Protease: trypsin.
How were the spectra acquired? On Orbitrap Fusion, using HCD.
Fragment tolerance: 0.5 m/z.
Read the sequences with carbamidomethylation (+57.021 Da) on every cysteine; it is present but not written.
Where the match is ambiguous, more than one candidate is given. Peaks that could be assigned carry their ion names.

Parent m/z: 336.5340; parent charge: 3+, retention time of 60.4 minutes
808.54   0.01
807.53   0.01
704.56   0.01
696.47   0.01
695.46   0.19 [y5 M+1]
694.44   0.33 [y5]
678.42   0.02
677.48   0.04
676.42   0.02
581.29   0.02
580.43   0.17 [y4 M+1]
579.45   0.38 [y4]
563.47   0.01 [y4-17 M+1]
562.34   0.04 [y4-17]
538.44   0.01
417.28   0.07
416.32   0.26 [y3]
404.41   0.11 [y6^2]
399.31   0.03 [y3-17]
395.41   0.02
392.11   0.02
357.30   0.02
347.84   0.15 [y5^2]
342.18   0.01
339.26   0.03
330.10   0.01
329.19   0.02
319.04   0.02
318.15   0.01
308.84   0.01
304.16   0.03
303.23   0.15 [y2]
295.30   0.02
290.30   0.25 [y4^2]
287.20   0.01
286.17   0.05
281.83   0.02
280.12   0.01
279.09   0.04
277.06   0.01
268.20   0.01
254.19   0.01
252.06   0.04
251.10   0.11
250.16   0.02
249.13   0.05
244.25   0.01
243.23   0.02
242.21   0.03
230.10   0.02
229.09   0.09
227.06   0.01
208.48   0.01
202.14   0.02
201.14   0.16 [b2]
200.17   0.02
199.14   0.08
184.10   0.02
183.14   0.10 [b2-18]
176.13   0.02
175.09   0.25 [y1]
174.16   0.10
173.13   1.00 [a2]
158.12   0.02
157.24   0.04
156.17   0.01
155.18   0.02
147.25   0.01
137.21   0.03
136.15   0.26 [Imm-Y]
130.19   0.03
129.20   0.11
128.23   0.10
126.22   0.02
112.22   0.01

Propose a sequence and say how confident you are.
SLLDYLKR
Confidence: 99%

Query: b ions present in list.
b2.

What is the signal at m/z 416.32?
The signal at m/z 416.32 corresponds to y3, namely the last 3 residues (LKR), charge 1+.